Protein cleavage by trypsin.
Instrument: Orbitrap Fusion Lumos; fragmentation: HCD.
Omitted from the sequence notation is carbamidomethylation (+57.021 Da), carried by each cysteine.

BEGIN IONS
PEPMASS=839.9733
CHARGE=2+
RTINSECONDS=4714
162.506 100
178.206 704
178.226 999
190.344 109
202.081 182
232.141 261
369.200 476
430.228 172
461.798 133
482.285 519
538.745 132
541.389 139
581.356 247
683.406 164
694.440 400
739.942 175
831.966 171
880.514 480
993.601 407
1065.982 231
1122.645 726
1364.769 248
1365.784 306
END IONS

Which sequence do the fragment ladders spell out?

Precursor neutral mass is 1677.932 Da (m/z 839.9733, charge state 2+).

y ions: C-terminus first, starting mass water plus a proton (19.018):
y2 232.141: +213.123 = perhaps G + R, or N + V (order unknown)
y3 369.200: +137.059 = H
y4 482.285: +113.085 = L/I
y5 581.356: +99.071 = V
y6 694.440: +113.084 = L/I
y7 880.514: +186.074 = W
y8 993.601: +113.087 = L/I
y9 1122.645: +129.044 = E
y? 1364.769: +242.124 = perhaps E + L/I, or K + N (order unknown)
MH+ exceeds the last y ion by 314.17, corresponding to perhaps K + W (order unknown)

Result: [314.17][242.124]ELWLVLH[213.123], incomplete where a mass is shown. Read L as L or I.

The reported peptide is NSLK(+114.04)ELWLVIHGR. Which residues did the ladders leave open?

NSL accounts for the 314.17 gap (calc. 314.159).
K(+114.04) accounts for the 242.124 gap (calc. 242.138).
GR accounts for the 213.123 gap (calc. 213.123).
The peptide's calculated mass is 1677.931 Da.

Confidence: confident
Peak annotations: 202.081 -> b2+, 232.141 -> y2+, 369.200 -> y3+, 482.285 -> y4+, 581.356 -> y5+, 694.440 -> y6+, 880.514 -> y7+, 993.601 -> y8+, 1122.645 -> y9+, 1364.769 -> y10+, 1365.784 -> y10+ 13C